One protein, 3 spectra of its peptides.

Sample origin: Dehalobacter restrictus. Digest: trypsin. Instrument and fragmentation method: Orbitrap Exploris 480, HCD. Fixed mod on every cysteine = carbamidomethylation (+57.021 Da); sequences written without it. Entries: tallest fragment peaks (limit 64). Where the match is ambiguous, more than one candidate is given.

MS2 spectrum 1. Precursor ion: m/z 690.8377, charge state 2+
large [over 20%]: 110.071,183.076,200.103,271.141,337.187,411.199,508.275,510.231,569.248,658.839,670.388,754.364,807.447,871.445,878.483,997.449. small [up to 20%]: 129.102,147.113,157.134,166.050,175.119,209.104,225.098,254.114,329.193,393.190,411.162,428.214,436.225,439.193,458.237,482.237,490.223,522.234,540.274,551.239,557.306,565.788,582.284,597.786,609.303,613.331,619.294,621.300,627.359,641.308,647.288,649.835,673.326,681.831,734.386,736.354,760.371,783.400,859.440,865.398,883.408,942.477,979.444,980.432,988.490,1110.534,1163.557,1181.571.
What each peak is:
110.071,imm H
175.119,y1
329.193,y3-CH4SO
393.190,y3
411.162,int. SDHA
411.199,a4
436.225,y7^2
439.193,b4
458.237,y4-CH4SO
482.237,a5
508.275,y9-CH4SO^2
510.231,b5
522.234,y4
540.274,y9^2
557.306,y5-CH4SO
565.788,y10-CH4SO^2
597.786,y10^2
609.303,y11-CH4SO^2
619.294,a6
621.300,y5
641.308,y11^2
647.288,b6
658.839,parent-CH4SO^2
670.388,y6-CH4SO
681.831,parent-H2O^2
734.386,y6
760.371,b7
807.447,y7-CH4SO
859.440,b8
871.445,y7
878.483,y8-CH4SO
942.477,y8
988.490,b9
Suggested sequence: VSDHAHLVEAM(ox)R
Certainty: almost certain
Not ruled out: none

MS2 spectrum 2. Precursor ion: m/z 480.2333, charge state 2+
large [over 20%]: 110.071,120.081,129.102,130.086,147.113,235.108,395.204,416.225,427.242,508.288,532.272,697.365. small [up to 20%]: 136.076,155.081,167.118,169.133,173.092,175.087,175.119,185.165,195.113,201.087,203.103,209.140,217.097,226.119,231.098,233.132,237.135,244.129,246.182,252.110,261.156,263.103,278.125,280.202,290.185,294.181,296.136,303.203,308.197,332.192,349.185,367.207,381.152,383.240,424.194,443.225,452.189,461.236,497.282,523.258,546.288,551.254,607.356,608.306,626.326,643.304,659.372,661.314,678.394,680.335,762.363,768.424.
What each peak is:
110.071,imm H
120.081,imm F
129.102,y1-H2O
130.086,y1-NH3
147.113,y1
235.108,a2
246.182,y2
263.103,b2
349.185,y6^2
381.152,int. ENH
383.240,y3
452.189,int. AENH
497.282,y4
626.326,y5
680.335,y6-NH3
697.365,y6
Suggested sequence: DFAENHVK
Certainty: almost certain
Not ruled out: none
Apparently also in the isolation window: ASHVLVATEAEANK (3+), giving y2 261.156, b3 296.136, y3 332.192, b4 395.204, y4 461.236, b5 508.288, y5 532.272, b6 607.356, y6 661.314, b7 678.394, y7 762.363

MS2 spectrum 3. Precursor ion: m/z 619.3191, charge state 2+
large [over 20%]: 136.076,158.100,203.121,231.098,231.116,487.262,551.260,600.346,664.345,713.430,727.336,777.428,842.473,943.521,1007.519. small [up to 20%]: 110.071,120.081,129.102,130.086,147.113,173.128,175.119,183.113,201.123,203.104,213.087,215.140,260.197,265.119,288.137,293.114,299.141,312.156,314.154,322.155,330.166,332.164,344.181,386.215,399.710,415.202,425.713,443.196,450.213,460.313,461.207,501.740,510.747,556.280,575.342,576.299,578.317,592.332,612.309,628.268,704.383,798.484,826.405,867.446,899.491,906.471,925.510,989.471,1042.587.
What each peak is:
173.128,int. VT-CO
175.119,y1
183.113,int. VT-H2O
201.123,int. VT
203.104,int. TE-CO
203.121,a2
213.087,int. TE-H2O
215.140,int. LT
231.098,int. TE
231.116,b2
312.156,int. VTE-H2O
314.154,b3-H2O
322.155,y2
330.166,int. VTE
332.164,b3
344.181,int. TEI
386.215,y3-CH4SO
443.196,b4-H2O
450.213,y3
461.207,b4
487.262,y4-CH4SO
551.260,y4
556.280,b5-H2O
600.346,y5-CH4SO
664.345,y5
713.430,y6-CH4SO
777.428,y6
842.473,y7-CH4SO
906.471,y7
943.521,y8-CH4SO
1007.519,y8
1042.587,y9-CH4SO
Suggested sequence: MVTEILTQM(ox)R
Certainty: almost certain
Not ruled out: none

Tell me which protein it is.
Chemotaxis protein (GQ588_03170, A0A857DFY5).

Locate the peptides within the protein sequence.
DFAENHVK (2-9), VSDHAHLVEAMR (62-73), MVTEILTQMR (225-234).

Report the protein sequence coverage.
Sequence coverage is 10% (30 of 286 residues).